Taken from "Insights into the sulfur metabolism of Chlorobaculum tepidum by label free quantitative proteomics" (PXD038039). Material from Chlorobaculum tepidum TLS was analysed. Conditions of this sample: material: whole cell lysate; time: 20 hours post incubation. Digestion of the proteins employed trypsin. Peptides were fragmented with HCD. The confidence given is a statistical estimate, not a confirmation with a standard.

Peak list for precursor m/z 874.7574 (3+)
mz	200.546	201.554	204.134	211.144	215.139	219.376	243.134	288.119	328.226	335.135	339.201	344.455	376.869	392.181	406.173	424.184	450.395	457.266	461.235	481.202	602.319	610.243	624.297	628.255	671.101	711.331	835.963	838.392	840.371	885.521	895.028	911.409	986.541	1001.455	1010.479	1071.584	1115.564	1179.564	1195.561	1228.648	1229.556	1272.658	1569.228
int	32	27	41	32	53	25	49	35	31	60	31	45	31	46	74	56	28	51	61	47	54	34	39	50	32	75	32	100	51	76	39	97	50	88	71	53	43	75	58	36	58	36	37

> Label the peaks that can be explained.
204.134 (y2), 211.144 (internal PL), 288.119 (internal AES), 392.181 (internal YLD), 424.184 (b5-H2O), 461.235 (y4), 481.202 (b6-H2O), 602.319 (internal PLYLD), 610.243 (b7-H2O), 624.297 (y5), 628.255 (b7), 711.331 (y6), 838.392 (b9), 840.371 (y7), 911.409 (y8), 1001.455 (b10), 1010.479 (y9), 1195.561 (y11), 1229.556 (b12)

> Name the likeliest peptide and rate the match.
EPGSAGEPLYLDVVNAVAESYQEGK
ID confidence: 99%

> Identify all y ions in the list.
y2, y4, y5, y6, y7, y8, y9 and y11.

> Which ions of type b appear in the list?
b7, b9, b10 and b12.

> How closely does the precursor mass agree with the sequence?
Theory gives m/z 874.7572; the error is then +0.3 ppm.